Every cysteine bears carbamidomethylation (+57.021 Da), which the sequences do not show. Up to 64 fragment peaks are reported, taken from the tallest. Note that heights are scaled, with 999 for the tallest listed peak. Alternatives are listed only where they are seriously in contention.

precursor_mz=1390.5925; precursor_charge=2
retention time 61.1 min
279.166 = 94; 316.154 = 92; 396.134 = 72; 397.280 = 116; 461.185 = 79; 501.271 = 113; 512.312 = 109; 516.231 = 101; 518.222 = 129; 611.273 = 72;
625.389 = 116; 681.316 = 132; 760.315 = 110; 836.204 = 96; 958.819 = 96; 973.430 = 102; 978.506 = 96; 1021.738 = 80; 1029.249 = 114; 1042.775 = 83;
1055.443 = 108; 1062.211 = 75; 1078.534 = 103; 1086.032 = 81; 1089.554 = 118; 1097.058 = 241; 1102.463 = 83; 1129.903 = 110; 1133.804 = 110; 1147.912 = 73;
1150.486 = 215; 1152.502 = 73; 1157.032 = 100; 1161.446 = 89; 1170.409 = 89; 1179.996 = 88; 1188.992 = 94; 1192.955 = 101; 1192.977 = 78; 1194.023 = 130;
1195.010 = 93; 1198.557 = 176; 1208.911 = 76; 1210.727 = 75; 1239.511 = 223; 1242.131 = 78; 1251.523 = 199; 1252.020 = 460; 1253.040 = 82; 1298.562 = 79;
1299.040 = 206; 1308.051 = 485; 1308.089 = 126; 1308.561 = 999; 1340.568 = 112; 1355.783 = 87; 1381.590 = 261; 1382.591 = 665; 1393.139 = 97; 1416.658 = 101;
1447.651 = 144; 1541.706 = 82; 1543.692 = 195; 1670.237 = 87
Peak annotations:
279.166: y(2)
316.154: int SDI
397.280: b(4)
512.312: b(5)
681.316: y(6)
1150.486: b(20)(2+)
1194.023: b(21)(2+)
1198.557: b(10)
1239.511: y(11)
1251.523: b(22)(2+)
1252.020: b(22)(2+) iso1
1298.562: y(22)(2+)
1299.040: b(23)-18(2+)
1308.051: b(23)(2+)
1308.561: b(23)(2+) iso1
1381.590: parent-18(2+)
1541.706: b(13)
Best match: ALVLDCHYPEDEVGQEDEAESDIF
Confidence in the match: more likely than not
Neutral mass: 2779.170 Da

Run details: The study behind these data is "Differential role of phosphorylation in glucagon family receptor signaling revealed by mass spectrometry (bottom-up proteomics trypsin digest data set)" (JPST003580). In terms of species, the sample is from Homo sapiens. The sample: strain: FreeStyle 293-F; material: cells; treatment: biotinylated GCGR antagonist; dose: 1 µM; time: 10 min. Protein digestion was performed with trypsin.